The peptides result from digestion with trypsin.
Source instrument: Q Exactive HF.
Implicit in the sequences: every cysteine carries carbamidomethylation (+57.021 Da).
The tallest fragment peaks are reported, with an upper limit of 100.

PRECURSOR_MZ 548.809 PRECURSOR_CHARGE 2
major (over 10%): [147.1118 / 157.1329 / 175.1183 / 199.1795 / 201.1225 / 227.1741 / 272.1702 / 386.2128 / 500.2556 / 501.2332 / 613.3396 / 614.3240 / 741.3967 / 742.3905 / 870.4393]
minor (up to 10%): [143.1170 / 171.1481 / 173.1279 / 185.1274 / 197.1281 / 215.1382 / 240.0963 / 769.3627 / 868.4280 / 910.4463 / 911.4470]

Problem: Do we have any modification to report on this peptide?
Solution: None.

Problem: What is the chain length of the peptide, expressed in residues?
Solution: Residue count: 9.

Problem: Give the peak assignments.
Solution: y1 +R = 175.1183, y2 +P = 272.1702, y3 +N = 386.2128, y4 +N = 500.2556, y5 +L = 613.3396, y6 +Q = 741.3967, y7 +E = 870.4393, b2 +LL = 227.1741, a2 = 199.1795

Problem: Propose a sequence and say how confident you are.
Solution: LLEQLNNPR, probability 99%

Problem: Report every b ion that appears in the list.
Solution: b2.

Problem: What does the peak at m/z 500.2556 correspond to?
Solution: That peak, m/z 500.2556, is y4: the last 4 residues (NNPR), charge 1+.

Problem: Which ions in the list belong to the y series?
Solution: y1, y2, y3, y4, y5, y6 and y7.